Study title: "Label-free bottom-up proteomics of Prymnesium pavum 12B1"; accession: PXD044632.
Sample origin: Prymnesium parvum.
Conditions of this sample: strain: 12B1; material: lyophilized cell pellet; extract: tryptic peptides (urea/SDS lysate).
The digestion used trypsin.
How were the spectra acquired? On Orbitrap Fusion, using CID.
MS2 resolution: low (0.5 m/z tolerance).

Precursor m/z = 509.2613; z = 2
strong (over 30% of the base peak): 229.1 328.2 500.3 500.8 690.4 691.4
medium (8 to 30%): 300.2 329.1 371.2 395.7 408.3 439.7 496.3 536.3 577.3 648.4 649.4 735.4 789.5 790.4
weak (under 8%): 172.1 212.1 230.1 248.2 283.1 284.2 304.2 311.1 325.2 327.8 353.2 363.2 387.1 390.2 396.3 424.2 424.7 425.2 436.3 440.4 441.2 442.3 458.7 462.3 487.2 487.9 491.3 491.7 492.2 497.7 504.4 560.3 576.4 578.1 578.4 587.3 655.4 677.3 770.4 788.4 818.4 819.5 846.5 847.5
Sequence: NGGVLDVDTK
Assignment confidence: firm
Next best: -
Molecular formula: C42H72N12O17
Theoretical neutral mass: 1016.5138 Da
Precursor error: -5.7 ppm
Share of listed intensity explained: 58%
Cleavages seen: 7 of 9
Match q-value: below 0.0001
Measured neutral mass: 1016.508 Da
Order not fixed by the main ion series: N1-G2, T9-K10
Interpreted peaks: 690.4 is y6+, 328.2 is b4+, 691.4 is y6+ iso1, 229.1 is b3+, 500.3 is precursor-H2O++, 577.3 is y5+, 300.2 is a4+, 395.7 is y7++, 789.5 is y7+, 560.3 is y5-NH3+, 172.1 is b2+, 441.2 is b5+, 363.2 is y3+, 248.2 is y2+, 846.5 is y8+, 462.3 is y4+, 311.1 is b4-NH3+, 847.5 is y8+ iso1, 770.4 is b8+, 655.4 is b7+, 212.1 is b3-NH3+